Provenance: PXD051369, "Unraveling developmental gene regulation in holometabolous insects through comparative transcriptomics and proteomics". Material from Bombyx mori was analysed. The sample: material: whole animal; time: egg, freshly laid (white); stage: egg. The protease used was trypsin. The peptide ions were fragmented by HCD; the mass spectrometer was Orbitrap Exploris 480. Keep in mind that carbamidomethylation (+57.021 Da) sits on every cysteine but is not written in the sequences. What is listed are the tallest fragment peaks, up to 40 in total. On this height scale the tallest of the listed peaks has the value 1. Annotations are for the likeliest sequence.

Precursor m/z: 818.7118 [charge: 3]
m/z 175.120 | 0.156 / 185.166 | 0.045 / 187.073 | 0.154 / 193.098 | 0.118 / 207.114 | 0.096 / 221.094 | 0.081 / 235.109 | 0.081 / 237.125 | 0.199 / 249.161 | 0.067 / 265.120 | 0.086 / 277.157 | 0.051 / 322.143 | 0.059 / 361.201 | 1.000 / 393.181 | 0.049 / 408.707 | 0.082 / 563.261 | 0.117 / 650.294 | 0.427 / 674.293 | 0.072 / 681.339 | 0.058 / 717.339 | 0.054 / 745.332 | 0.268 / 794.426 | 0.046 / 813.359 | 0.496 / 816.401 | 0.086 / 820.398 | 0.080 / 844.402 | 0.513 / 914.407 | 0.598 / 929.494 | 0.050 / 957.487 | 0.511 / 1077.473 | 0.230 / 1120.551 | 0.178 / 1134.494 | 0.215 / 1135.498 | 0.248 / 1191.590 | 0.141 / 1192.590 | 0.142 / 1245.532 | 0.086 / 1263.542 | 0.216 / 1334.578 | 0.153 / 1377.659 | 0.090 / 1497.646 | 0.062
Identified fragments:
mz,ion
175.120,y1 +R
361.201,y2 +W
563.261,y4 +SD
650.294,y5 +S
813.359,y6 +Y
914.407,y7 +T
1077.473,y8 +Y
1134.494,y9 +G
1263.542,y10 +Q(+0.98)
1334.578,y11 +A
1497.646,y12 +Y
221.094,b2 +YG
674.293,b6
745.332,b7 +A
844.402,b8 +V
957.487,b9 +I
1120.551,b10 +Y
1191.590,b11 +A
1377.659,b13 +Q(+0.98)G
1245.532,y10-18
193.098,a2
717.339,a7
816.401,a8
929.494,a9
187.073,internal Q(+0.98)G
207.114,internal YA-28
235.109,internal YA
237.125,internal YT-28
249.161,internal IY-28
265.120,internal YT
277.157,internal IY
322.143,internal GYT
1135.498,y9 M+1
1192.590,b11 M+1
Putative peptide: YGQSTHAVIYAQ(+0.98)GYTYSSDWR [very high]
Modified residues: deamidation on Q12; Precursor mass error: +8.6 ppm; Matched intensity: 95%; Bonds covered: 15 of 20; Observed mass: 2453.114 Da; Order taken from the database: Y1-G2, Q3-H6, S18-D19